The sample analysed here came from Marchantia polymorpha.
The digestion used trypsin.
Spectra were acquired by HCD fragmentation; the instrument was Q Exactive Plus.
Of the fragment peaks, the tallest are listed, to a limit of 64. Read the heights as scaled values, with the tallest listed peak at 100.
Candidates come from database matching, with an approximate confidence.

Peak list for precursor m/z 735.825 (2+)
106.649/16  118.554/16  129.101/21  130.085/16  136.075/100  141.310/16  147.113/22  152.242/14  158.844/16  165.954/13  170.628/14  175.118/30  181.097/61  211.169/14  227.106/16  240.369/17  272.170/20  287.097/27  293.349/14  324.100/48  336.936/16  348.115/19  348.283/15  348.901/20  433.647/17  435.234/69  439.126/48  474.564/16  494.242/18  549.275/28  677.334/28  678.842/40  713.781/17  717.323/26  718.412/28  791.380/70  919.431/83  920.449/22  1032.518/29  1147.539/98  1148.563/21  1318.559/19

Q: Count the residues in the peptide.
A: A total of 11 residues.

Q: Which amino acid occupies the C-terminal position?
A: The residue is arginine (R).

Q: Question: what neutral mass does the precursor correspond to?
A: M = (m/z − 1.00728) × 2 = 1469.635 Da.

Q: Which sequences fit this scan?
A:
#1 YC(+57.02)DIQNQNPYR | confident, 99%

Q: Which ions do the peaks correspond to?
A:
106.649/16[none]  118.554/16[none]  129.101/21[none]  130.085/16[none]  136.075/100[imm. Y]  141.310/16[none]  147.113/22[none]  152.242/14[none]  158.844/16[none]  165.954/13[none]  170.628/14[none]  175.118/30[y1]  181.097/61[none]  211.169/14[none]  227.106/16[none]  240.369/17[none]  272.170/20[none]  287.097/27[none]  293.349/14[none]  324.100/48[b2]  336.936/16[none]  348.115/19[none]  348.283/15[none]  348.901/20[none]  433.647/17[none]  435.234/69[y3]  439.126/48[b3]  474.564/16[none]  494.242/18[none]  549.275/28[y4]  677.334/28[y5]  678.842/40[none]  713.781/17[none]  717.323/26[none]  718.412/28[none]  791.380/70[y6]  919.431/83[y7]  920.449/22[none]  1032.518/29[y8]  1147.539/98[y9]  1148.563/21[none]  1318.559/19[none]

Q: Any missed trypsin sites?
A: It has none.

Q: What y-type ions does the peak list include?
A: y1, y3, y4, y5, y6, y7, y8 and y9.

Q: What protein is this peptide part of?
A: Chitin-binding type-1 domain-containing protein (AXG93_2841s1220, A0A176WR25), residues 145 to 155.